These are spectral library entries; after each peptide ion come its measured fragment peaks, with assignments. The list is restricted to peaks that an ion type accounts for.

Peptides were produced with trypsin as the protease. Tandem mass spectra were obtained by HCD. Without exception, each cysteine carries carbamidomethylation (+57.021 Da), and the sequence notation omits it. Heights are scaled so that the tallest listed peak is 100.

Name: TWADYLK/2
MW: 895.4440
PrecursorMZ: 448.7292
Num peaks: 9
147.113 39 y1
159.091 23 imm W
260.139 91 a2
260.197 25 y2
288.133 23 b2
350.135 53 int. ADY
423.261 24 y3
538.292 6 y4
609.322 100 y5
Match confidence: 0.95

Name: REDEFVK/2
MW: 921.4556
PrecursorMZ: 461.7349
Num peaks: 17
147.113 38 y1
246.181 9 y2
269.125 2 b2-NH3
277.117 1 int. EF
330.632 1 b5-NH3++
384.151 3 b3-NH3
393.249 3 y3
401.178 31 b3
453.223 3 precursor-NH3++
502.226 7 a4
513.193 4 b4-NH3
530.220 80 b4
649.296 30 a5
660.263 7 b5-NH3
677.288 100 b5
748.360 45 a6
776.355 32 b6
Match confidence: 0.85

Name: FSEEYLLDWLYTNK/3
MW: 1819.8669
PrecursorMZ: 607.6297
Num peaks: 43
147.112 10 y1
159.092 81 imm W
199.072 6 int. SE-H2O
207.112 10 a2
217.081 6 int. SE
217.099 3 b2-H2O
229.118 8 int. LD
235.108 8 b2
237.124 3 int. YT-CO
244.129 12 y2-NH3
249.160 13 int. YL-CO
259.093 9 int. EE
261.156 36 y2
265.119 9 int. YT
274.118 18 int. DW-CO
277.155 14 int. YL
293.113 9 int. EY
302.113 26 int. DW
342.201 6 int. LLD
344.194 6 y3-H2O
345.178 6 y3-NH3
362.203 46 y3
364.151 3 b3
404.208 6 y6-NH3++
415.198 19 int. LDW
422.158 9 int. EEY
493.190 19 b4
507.254 14 y4-H2O
508.246 12 y4-NH3
509.188 15 int. SEEY
525.267 100 y4
528.281 3 int. LLDW
535.243 6 int. EEYL
628.266 12 a5
638.246 7 b5-H2O
638.349 48 y5
656.255 14 b5
741.344 7 a6
751.334 7 b6-H2O
769.341 14 b6
824.431 25 y6
939.455 31 y7
1052.537 3 y8
Match confidence: 0.99